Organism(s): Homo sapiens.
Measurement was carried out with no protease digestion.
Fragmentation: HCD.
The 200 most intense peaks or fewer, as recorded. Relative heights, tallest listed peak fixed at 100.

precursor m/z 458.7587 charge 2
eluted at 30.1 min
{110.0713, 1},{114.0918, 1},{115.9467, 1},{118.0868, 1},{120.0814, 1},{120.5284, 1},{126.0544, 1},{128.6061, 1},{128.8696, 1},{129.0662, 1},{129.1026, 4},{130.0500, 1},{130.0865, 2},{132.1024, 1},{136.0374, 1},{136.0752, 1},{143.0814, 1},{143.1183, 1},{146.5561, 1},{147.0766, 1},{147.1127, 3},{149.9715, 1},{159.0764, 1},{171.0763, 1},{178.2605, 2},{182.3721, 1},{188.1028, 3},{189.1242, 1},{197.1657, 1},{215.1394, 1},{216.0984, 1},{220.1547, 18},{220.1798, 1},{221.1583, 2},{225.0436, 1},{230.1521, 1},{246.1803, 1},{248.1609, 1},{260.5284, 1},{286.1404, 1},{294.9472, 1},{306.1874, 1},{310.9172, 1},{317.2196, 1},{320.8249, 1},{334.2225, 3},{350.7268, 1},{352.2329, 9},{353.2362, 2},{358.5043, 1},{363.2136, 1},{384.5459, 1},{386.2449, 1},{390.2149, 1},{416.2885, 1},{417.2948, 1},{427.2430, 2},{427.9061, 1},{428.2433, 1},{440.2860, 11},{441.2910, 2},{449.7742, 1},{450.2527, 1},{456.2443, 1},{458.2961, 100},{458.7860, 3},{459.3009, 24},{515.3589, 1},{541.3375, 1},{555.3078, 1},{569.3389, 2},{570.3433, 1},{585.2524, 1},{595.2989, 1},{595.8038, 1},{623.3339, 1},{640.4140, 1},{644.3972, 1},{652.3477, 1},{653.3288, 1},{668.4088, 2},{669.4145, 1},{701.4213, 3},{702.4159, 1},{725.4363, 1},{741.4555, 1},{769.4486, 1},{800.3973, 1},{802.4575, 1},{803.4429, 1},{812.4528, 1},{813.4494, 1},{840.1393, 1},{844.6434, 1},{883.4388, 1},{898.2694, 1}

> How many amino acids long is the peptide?
9 residues.

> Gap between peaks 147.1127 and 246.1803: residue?
Between the peaks lies a gap of 99.0676, matching valine (V), for which the residue mass is 99.0684.

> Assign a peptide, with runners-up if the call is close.
NTGEVVAVK
How sure: 99%

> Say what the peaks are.
y1-H2O (129.10) | y1-NH3 (130.09) | y1 (147.11) | a2 (188.10) | b2 (216.10) | y2 (246.18) | y3 (317.22) | y4 (416.29) | y4 isotope (417.29) | precursor-NH3++ (450.25) | y5 (515.36) | y6 (644.40) | b7-H2O (653.33) | y7 (701.42) | y8 (802.46)